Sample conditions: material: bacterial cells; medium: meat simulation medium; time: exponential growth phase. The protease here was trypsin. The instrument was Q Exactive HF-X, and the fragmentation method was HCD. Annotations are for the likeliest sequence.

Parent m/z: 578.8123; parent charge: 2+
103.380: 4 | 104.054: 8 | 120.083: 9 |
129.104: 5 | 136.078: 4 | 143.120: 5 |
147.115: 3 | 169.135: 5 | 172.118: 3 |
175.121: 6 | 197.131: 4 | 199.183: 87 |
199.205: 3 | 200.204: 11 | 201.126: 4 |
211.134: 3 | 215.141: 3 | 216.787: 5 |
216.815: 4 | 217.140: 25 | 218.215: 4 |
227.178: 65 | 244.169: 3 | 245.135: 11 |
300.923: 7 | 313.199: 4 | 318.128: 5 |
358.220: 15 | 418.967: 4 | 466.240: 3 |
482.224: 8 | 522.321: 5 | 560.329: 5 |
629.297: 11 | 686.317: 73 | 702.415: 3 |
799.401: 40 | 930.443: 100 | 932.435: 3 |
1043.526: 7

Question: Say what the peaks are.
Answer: 175.121 y1 +R, 482.224 y3 +FC[Carbamidomethyl], 629.297 y4 +F, 686.317 y5 +G, 799.401 y6 +L, 930.443 y7 +M, 1043.526 y8 +I, 227.178 b2 +II, 358.220 b3 +M, 318.128 y2-NH3, 199.183 a2, 217.140 IM-CO internal, 245.135 IM internal, 104.054 imm. M, 120.083 imm. F

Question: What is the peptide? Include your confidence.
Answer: IIMLGFFC[Carbamidomethyl]R
Confidence: 99%